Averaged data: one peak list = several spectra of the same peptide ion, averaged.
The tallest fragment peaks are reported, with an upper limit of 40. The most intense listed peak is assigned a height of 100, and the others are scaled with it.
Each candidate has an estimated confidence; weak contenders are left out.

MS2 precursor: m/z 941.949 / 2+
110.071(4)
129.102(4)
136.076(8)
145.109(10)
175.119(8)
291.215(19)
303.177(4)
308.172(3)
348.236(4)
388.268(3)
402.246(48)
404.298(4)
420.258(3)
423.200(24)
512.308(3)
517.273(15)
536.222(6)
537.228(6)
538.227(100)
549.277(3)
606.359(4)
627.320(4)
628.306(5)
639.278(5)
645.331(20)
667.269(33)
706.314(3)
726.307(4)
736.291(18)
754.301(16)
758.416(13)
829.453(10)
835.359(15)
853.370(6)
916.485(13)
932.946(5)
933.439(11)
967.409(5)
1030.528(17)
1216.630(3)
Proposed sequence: [+144.1021]-YDDESVNSAIQDVQR [confident, 99%]
Chemical formula: C75[13C]3H123N22[15N]O31
Share of listed intensity explained: 87%
Residues the ladder does not order: none
Ions assigned: immonium Y (136.076) | tag ion (145.109) | y_1+ (175.119) | y_2+ (303.177) | b_1+ (308.172) | y_3+ (402.246) | b_2+ (423.200) | y_4+ (517.273) | b_3+ (538.227) | y_5-H2O+ (627.320) | y_5-NH3+ (628.306) | a_4+ (639.278) | y_5+ (645.331) | b_4+ (667.269) | a_5+ (726.307) | b_5-H2O+ (736.291) | b_5+ (754.301) | y_6+ (758.416) | y_7+ (829.453) | b_6-H2O+ (835.359) | b_6+ (853.370) | y_8+ (916.485) | precursor-H2O++ (932.946) | precursor-NH3++ (933.439) | b_7+ (967.409) | y_9+ (1030.528) | y_11+ (1216.630)

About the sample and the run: In terms of species, the sample is from Plasmodium falciparum. These are HCD spectra.